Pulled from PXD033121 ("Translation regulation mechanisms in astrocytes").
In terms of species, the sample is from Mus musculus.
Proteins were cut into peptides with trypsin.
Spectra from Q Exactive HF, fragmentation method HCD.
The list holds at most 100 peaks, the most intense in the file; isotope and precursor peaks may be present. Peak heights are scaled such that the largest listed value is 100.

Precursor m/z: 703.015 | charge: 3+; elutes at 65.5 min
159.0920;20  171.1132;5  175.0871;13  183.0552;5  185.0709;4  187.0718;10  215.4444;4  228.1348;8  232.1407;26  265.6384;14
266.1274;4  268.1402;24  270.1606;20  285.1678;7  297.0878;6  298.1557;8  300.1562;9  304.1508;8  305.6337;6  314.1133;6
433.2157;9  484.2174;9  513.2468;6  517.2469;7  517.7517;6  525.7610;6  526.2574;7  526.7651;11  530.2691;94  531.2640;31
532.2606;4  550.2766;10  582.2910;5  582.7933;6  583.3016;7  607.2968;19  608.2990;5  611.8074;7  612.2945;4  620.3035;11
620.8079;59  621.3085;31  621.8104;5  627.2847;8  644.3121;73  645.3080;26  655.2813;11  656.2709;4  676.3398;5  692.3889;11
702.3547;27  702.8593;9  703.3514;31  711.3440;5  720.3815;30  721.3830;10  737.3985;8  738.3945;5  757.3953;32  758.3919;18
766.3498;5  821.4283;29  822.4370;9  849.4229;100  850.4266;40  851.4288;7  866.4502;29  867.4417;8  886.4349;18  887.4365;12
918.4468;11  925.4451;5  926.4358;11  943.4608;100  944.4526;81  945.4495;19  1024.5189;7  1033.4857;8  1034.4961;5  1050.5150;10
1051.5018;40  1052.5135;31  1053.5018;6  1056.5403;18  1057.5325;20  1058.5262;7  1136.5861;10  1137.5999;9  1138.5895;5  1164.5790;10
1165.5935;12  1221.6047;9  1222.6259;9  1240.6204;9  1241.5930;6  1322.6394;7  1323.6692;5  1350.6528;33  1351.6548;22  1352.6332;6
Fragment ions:
  159.0920 W immonium
  268.1402 b2-NH3
  285.1678 b2
  300.1562 internal GLE
  304.1508 b6-NH3++
  526.7651 b9++
  550.2766 b5-NH3
  582.2910 internal PGQGLE
  583.3016 b10++
  607.2968 b6-NH3
  608.2990 b6-NH3 M+1
  611.8074 b11++
  720.3815 b7-NH3
  721.3830 b7-NH3 M+1
  737.3985 b7
  849.4229 b8-NH3
  850.4266 b8-NH3 M+1
  851.4288 b8-NH3 M+2
  866.4502 b8
  1165.5935 b10
  1222.6259 b11
  1241.5930 y11
Proposed sequence: QRPGQGLEWIGAIETSDSY
Estimated confidence: 50%
Other candidates: something unlisted (prob. 50%)
Measured neutral mass: 2106.023 Da